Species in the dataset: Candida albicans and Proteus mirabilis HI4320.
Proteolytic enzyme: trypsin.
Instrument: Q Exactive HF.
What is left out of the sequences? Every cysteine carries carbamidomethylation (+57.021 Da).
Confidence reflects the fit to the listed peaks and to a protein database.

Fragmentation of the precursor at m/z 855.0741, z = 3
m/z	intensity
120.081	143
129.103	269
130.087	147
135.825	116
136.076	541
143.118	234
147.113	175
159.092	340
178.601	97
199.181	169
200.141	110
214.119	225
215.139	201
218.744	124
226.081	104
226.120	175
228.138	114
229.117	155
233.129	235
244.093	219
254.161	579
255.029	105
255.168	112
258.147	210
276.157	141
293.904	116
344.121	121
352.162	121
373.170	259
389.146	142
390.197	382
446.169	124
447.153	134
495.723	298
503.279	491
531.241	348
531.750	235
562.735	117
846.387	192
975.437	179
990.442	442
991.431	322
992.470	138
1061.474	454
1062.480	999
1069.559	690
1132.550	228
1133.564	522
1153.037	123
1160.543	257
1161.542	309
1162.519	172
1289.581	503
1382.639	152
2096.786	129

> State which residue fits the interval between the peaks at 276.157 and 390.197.
The peaks are 114.040 apart, matching asparagine (N) with residue mass 114.043.

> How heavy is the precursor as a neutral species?
2562.200 Da, which is the difference m/z − 1.00728 multiplied by 3.

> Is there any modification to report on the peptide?
No, nothing to report.

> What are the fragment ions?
{"147.113": "y1", "276.157": "y2", "390.197": "y3", "503.279": "y4", "846.387": "y7", "975.437": "y8", "1062.480": "y9", "1161.542": "y10", "254.161": "b2", "990.442": "b8", "495.723": "b8^2", "1061.474": "b9", "531.241": "b9^2", "1160.543": "b10", "1289.581": "b11", "129.103": "y1-H2O", "130.087": "y1-NH3", "258.147": "y2-H2O", "373.170": "y3-NH3", "1132.550": "a10", "226.081": "int(EN-H2O)", "229.117": "int(VE)", "244.093": "int(EN)", "344.121": "int(NND)", "120.081": "Imm-F", "136.076": "Imm-Y"}

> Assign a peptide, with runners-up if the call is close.
RPHFSYSDAVEIVSENNDLNEK
P(correct): 99%
Other possibilities: nothing close

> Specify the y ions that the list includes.
y1, y2, y3, y4, y7, y8, y9 and y10.